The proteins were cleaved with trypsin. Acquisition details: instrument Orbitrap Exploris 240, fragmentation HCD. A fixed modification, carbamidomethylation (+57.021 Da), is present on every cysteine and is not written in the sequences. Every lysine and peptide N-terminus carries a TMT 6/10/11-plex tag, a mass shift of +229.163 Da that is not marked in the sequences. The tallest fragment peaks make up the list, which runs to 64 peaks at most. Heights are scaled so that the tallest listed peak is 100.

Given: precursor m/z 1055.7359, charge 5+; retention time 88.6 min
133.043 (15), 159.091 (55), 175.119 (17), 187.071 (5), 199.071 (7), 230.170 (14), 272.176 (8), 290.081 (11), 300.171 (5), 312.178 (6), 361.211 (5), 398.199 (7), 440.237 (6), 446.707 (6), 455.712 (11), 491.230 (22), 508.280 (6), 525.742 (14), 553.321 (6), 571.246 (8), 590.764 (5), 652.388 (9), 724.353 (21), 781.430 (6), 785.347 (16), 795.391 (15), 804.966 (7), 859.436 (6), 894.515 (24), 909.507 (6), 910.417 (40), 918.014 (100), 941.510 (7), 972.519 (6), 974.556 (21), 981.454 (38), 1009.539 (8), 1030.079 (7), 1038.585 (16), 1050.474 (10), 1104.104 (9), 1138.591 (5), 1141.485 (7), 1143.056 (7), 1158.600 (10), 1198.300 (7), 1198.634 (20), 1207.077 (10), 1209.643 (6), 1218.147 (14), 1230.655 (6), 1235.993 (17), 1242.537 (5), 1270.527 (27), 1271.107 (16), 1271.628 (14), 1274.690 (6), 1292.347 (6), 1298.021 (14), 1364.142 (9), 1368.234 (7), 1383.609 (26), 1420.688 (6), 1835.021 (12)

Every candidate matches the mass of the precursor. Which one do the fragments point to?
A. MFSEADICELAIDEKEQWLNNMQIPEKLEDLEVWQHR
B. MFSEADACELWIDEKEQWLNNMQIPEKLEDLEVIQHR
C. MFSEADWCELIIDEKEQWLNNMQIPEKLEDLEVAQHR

B, peptide MFSEADACELWIDEKEQWLNNMQIPEKLEDLEVIQHR.

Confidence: firm
Peak labels: 918.01 is y(13)^2+, 159.09 is imm(W), 910.42 is b(6), 981.45 is b(7), 1270.53 is b(9), 1383.61 is b(10), 894.52 is y(7), 724.35 is b(4), 974.56 is y(14)^2+, 1198.63 is y(25)^3+ 13C, 1235.99 is y(26)^3+, 175.12 is y(1), 1271.11 is b(17)^2+, 1038.59 is y(15)^2+, 795.39 is b(5), 133.04 is imm(C(cam)), 1218.15 is y(18)^2+, 1298.02 is y(27)^3+, 230.17 is tag ion, 1835.02 is y(13), 290.08 is internal CE, 1207.08 is b(16)^2+, 652.39 is y(5), 1364.14 is b(18)^2+, 1104.10 is y(16)^2+, 1009.54 is y(8), 272.18 is internal LW-CO, 1198.30 is y(25)^3+, 804.97 is y(11)^2+, 1030.08 is y(15)-NH3^2+, 941.51 is internal PEKLED, 1141.49 is b(8), 312.18 is y(2), 440.24 is y(3), 553.32 is y(4), 909.51 is y(13)-NH3^2+, 1420.69 is b(19)^2+, 1209.64 is y(18)-NH3^2+, 508.28 is b(2), 781.43 is y(6), 1274.69 is y(19)^2+, 300.17 is internal LW, 187.07 is internal AD, 361.21 is b(1), 1138.59 is y(9), 1242.54 is a(9)